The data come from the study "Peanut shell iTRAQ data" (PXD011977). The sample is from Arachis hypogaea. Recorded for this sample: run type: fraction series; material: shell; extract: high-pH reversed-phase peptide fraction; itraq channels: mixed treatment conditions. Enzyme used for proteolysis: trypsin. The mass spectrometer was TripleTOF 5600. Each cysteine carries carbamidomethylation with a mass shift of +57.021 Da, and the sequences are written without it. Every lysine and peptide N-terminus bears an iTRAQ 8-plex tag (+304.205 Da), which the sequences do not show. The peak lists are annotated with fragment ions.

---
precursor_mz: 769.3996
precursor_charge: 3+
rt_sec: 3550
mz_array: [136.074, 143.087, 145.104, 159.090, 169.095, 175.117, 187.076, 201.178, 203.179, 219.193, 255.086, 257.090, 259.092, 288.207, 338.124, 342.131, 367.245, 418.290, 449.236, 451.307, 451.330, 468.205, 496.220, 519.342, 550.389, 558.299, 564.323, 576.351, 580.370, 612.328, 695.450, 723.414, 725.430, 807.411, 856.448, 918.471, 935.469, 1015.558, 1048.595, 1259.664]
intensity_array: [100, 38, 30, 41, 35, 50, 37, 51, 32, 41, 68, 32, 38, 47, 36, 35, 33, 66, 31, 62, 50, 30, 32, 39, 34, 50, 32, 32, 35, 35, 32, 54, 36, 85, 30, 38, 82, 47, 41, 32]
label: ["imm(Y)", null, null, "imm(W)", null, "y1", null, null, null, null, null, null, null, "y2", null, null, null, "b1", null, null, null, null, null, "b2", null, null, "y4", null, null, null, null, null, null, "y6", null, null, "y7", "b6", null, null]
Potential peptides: {"LTGFYENEIQGWFEIR": "confident, 99%"}
Mass error: +3.6 ppm
Matched intensity: 34%
Bonds covered: 8 of 15
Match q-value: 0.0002
Species: Arachis hypogaea
Measured neutral mass: 2305.177 Da
Order not fixed by the main ion series: G3-E6, N7-I9, G11-W12, F13-E14